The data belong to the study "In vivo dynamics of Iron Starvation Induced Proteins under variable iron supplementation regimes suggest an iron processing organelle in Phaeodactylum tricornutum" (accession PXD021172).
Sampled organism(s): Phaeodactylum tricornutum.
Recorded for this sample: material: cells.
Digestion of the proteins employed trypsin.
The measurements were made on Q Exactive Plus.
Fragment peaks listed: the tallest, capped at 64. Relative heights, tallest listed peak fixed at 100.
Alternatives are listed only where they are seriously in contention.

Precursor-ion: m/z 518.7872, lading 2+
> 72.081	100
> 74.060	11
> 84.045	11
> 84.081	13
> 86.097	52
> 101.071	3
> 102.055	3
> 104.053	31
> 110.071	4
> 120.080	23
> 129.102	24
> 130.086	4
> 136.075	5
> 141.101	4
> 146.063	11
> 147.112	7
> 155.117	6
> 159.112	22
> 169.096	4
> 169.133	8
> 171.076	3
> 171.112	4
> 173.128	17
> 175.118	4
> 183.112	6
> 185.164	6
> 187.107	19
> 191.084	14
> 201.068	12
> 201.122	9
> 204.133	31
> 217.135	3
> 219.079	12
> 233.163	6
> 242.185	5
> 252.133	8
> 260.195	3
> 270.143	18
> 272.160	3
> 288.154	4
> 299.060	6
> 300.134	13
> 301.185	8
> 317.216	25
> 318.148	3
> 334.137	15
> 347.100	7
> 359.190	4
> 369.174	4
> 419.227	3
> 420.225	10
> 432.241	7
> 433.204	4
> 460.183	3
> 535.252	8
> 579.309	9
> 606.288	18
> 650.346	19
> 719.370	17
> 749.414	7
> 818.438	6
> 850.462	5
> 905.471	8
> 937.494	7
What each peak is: 72.081 V immonium, 74.060 T immonium, 84.081 K-NH3 immonium, 86.097 L/I immonium, 120.080 F immonium, 129.102 y1-H2O, 130.086 y1-NH3, 147.112 y1, 159.112 a2, 169.096 b2-H2O, 171.112 int(VA), 173.128 int(TV-CO), 183.112 int(TV-H2O), 187.107 b2, 201.122 int(TV), 242.185 y2-H2O, 260.195 y2, 270.143 b3-H2O, 272.160 int(TVA), 288.154 b3, 359.190 int(STVA), 419.227 int(TVAF), 432.241 y3, 433.204 int(FD(cam)I), 579.309 y4, 650.346 y5, 749.414 y6, 850.462 y7, 937.494 y8
Candidate sequences:
#1 VSTVAFD(cam)IK | 0.75